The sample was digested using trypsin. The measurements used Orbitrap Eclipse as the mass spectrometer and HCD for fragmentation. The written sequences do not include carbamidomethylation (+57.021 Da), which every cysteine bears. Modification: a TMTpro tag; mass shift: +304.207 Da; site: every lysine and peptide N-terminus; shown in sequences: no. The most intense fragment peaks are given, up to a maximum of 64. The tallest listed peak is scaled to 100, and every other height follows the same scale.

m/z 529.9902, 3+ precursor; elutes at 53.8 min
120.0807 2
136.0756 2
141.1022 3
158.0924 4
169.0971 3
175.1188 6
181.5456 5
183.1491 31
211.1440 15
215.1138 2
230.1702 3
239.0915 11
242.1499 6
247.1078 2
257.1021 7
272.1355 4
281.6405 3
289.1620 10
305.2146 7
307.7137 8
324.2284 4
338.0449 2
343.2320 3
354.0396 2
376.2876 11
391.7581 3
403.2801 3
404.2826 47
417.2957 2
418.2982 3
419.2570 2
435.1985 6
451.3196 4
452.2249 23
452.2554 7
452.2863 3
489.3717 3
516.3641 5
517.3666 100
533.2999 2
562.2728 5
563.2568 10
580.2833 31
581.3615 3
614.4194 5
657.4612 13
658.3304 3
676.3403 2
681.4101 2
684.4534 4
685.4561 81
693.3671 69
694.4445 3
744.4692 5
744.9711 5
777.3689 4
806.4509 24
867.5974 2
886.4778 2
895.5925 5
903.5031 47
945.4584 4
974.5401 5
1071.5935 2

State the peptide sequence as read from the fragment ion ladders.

The precursor at m/z 529.9902 with charge 3+ has a neutral mass of 1586.949 Da.

From a start of water plus a proton (19.018), the y ions read from the C-terminal end:
y1 175.1188: +156.1010 = R
y? 289.1620: +114.0432 = a mass that would fit N, or G + G
y? 452.2249: +163.0629 = Y
y? 580.2833: +128.0584 = Q
y? 693.3671: +113.0838 = L/I
y? 806.4509: +113.0838 = L/I
y? 903.5031: +97.0522 = P
y? 974.5401: +71.0370 = A
y? 1071.5935: +97.0534 = P
From the final y ion to the whole peptide (MH+): 516.36 = a gap consistent with L/I + V, after taking off the terminal +304.21

b ladder as read from the N-terminus, with a proton (1.007) as the base:
b1 404.2826: +403.2753 = V with the terminal +304.21
b2 517.3666: +113.0840 = L/I
b3 614.4194: +97.0528 = P
b4 685.4561: +71.0367 = A
b6 895.5925: +210.1364 = a gap consistent with L/I + P

Reading, N- to C-terminus: VLPAPLLQY[114.0432 Da]R (unresolved stretches are given as masses). L = Leu or Ile.

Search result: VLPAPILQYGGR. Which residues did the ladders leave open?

GG accounts for the 114.0432 gap (calc. 114.043).
Calculated mass 1586.947 Da; observed 1586.949 Da.

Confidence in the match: high, 99%
Fragment annotation: 175.1188 [y1 +R], 289.1620 [y3 +GG], 452.2249 [y4 +Y], 580.2833 [y5 +Q], 693.3671 [y6 +L], 806.4509 [y7 +I], 903.5031 [y8 +P], 452.2554 [y8(2+)], 974.5401 [y9 +A], 1071.5935 [y10 +P], 404.2826 [b1 +V], 517.3666 [b2 +L], 614.4194 [b3 +P], 685.4561 [b4 +A], 895.5925 [b6 +PI], 158.0924 [y1-NH3], 215.1138 [y2-NH3], 272.1355 [y3-NH3], 435.1985 [y4-NH3], 563.2568 [y5-NH3], 676.3403 [y6-NH3], 886.4778 [y8-NH3], 376.2876 [a1], 489.3717 [a2], 657.4612 [a4], 867.5974 [a6], 141.1022 [internal PA-CO], 169.0971 [internal PA], 183.1491 [internal LP-CO], 211.1440 [internal LP], 242.1499 [internal LQ], 324.2284 [internal PIL], 452.2863 [internal PILQ], 136.0756 [imm Y], 305.2146 [intact tag]